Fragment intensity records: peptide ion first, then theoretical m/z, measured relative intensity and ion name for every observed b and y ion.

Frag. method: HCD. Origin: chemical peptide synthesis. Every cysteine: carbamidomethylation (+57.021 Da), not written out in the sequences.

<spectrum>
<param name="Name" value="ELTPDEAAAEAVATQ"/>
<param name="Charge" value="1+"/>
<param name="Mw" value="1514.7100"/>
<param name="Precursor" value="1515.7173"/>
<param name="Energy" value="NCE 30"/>
<mz>756.341 827.378 898.415 1027.458 1098.495 1197.563</mz>
<abundance>43 76 74 99 100 32</abundance>
<ann>"b7" "b8" "b9" "b10" "b11" "b12"</ann>
</spectrum>

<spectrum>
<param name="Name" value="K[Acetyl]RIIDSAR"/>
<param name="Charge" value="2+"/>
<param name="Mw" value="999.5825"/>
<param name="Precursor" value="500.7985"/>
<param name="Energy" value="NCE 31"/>
<mz>175.119 246.156 327.214 333.188 378.224 413.743 440.298 448.215 553.382 561.299 668.409 674.383 755.441 826.478</mz>
<abundance>38 2 6 95 3 2 3 7 7 10 100 24 13 19</abundance>
<ann>"y1" "y2" "b2" "y3" "b6^2" "b7^2" "b3" "y4" "b4" "y5" "b5" "y6" "b6" "b7"</ann>
</spectrum>

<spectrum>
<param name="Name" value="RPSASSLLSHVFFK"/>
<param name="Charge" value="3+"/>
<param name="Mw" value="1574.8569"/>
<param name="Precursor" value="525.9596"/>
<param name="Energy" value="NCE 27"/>
<mz>147.113 294.181 339.192 341.193 350.193 382.708 406.735 412.230 439.250 441.250 450.251 495.792 499.262 518.780 539.308 540.318 568.315 582.824 586.294 641.849 677.377 699.378 710.385 715.383 764.409 812.462 877.493 899.495 990.577</mz>
<abundance>24 14 22 13 10 29 9 3 30 21 12 9 5 45 4 20 61 2 62 56 27 100 9 30 85 21 37 19 4</abundance>
<ann>"y1" "y2" "y5^2" "b3" "b7^2" "y6^2" "b8^2" "b4" "y7^2" "y3" "b9^2" "y8^2" "b5" "b10^2" "y9^2" "y4" "b11^2" "y10^2" "b6" "b12^2" "y5" "b7" "y13^2" "b13^2" "y6" "b8" "y7" "b9" "y8"</ann>
</spectrum>

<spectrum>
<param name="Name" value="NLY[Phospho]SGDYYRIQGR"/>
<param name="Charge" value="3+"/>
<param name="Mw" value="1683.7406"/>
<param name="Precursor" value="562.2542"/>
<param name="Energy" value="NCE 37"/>
<mz>175.119 228.134 232.140 315.196 360.199 396.727 471.164 473.283 478.259 535.773 564.283 607.799 729.314 785.856</mz>
<abundance>28 9 11 6 14 8 3 16 81 13 38 100 59 8</abundance>
<ann>"y1" "b2" "y2" "y5^2" "y3" "y6^2" "b3" "y4" "y7^2" "y8^2" "y9^2" "y10^2" "y11^2" "y12^2"</ann>
</spectrum>

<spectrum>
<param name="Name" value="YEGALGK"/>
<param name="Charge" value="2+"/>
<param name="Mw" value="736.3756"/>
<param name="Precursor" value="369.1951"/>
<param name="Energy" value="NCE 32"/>
<mz>147.113 204.134 293.113 317.218 350.135 388.255 445.277 574.320</mz>
<abundance>23 100 9 46 5 11 61 36</abundance>
<ann>"y1" "y2" "b2" "y3" "b3" "y4" "y5" "y6"</ann>
</spectrum>

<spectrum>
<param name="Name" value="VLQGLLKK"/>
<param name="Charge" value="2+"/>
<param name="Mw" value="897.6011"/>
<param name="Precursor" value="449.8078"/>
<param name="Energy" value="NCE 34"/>
<mz>147.113 213.160 275.208 341.218 343.732 388.292 398.240 400.274 501.376 511.324 558.397 686.456 799.540</mz>
<abundance>49 37 48 6 8 27 6 23 10 3 84 100 56</abundance>
<ann>"y1" "b2" "y2" "b3" "y6^2" "y3" "b4" "y7^2" "y4" "b5" "y5" "y6" "y7"</ann>
</spectrum>

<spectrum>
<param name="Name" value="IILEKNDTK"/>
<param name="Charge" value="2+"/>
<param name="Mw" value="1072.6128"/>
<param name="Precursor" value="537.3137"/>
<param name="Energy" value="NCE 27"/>
<mz>147.113 227.175 248.160 340.259 356.224 424.230 469.302 477.230 480.772 605.325 734.368 826.467 847.452 927.515 960.536</mz>
<abundance>6 43 48 5 1 40 3 6 29 13 23 39 100 2 7</abundance>
<ann>"y1" "b2" "y2" "b3" "b6^2" "y7^2" "b4" "y4" "y8^2" "y5" "y6" "b7" "y7" "b8" "y8"</ann>
</spectrum>